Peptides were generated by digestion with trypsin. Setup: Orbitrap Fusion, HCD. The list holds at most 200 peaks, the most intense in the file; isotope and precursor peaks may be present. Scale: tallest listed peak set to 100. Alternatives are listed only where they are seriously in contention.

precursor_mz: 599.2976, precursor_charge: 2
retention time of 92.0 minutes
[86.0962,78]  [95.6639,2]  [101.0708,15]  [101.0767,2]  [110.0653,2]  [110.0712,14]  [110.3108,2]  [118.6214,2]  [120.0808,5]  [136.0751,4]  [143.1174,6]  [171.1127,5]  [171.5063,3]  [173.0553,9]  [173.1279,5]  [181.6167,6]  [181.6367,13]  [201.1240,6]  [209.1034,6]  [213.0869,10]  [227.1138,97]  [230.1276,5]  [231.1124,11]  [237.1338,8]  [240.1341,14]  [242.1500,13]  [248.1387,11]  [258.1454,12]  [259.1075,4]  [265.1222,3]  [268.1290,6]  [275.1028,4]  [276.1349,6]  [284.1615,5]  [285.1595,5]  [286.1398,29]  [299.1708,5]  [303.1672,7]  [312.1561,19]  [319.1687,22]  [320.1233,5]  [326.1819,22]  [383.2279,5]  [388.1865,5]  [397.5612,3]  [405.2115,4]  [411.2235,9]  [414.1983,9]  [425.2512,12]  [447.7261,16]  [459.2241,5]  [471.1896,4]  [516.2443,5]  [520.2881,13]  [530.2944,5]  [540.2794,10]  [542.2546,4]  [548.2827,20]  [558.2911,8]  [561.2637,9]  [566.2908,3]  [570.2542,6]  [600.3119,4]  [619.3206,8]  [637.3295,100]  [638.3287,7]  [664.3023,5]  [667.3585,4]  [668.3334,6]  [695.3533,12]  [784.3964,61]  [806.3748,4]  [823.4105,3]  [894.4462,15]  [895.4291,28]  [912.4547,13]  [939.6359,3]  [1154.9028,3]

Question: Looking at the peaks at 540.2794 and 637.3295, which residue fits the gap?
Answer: It works out to 97.0501, which fits proline (P) (residue mass 97.0528).

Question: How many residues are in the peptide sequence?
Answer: Residues: 11.

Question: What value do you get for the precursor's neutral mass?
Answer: That works out to 1196.581 Da: (m/z − 1.00728) × 2.

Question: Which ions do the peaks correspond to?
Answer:
mz,ion
227.1138,y2
326.1819,y3
425.2512,y4
540.2794,y5
637.3295,y6
319.1687,y6^2
784.3964,y7
912.4547,y8
173.0553,b2
286.1398,b3
414.1983,b4
561.2637,b5
209.1034,y2-H2O
619.3206,y6-H2O
894.4462,y8-H2O
895.4291,y8-NH3
447.7261,y8-H2O^2
268.1290,b3-H2O
258.1454,a3
143.1174,internal GI-CO
171.1127,internal GI
213.0869,internal PD
237.1338,internal VH
242.1500,internal IQ
248.1387,internal QF-CO
276.1349,internal QF
299.1708,internal GIQ
312.1561,internal PDV
411.2235,internal PDVV
459.2241,internal FPDV
548.2827,internal PDVVH
86.0962,immonium L/I
101.0708,immonium Q
110.0712,immonium H
120.0808,immonium F
638.3287,y6 M+1

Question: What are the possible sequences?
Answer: DGIQFPDVVHA
Match confidence: very high